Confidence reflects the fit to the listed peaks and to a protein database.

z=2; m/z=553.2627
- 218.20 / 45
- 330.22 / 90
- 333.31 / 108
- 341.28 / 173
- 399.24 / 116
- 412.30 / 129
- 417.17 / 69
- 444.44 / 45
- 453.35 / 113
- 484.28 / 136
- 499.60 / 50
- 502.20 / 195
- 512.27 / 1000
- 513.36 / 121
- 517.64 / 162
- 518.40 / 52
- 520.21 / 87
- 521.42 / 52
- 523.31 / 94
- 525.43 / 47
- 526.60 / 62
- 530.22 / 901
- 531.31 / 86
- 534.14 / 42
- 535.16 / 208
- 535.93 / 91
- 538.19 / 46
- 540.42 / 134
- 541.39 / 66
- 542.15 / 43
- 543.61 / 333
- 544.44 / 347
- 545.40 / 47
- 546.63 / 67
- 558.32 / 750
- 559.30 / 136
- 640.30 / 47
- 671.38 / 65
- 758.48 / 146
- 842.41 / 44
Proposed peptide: EAM(ox)SIPQDAK [0.99]
Monoisotopic mass: 1104.5121 Da
Mass error: -1.2 ppm
Backbone bonds with an ion: 6 of 9
Measured neutral mass: 1104.511 Da
Order not shown by the fragments: E1-A2, P6-Q7, A9-K10
Peak labels: {"530.22": "b_5-H2O", "558.32": "y_5", "544.44": "precursor-H2O++", "758.48": "y_7", "559.30": "y_5 isotope", "540.42": "y_5-H2O", "453.35": "y_8++", "333.31": "y_3", "330.22": "b_3-H2O", "531.31": "b_5-H2O isotope", "417.17": "b_4-H2O", "671.38": "y_6", "218.20": "y_2"}

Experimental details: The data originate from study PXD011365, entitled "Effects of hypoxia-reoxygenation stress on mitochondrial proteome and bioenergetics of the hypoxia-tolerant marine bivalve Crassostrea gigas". The origin of the sample is Magallana gigas. Experimental condition: material: gill mitochondria; extract: phosphoprotein-enriched mitochondrial proteins. Cleaved with trypsin. Fragment m/z values are accurate only to about 0.5.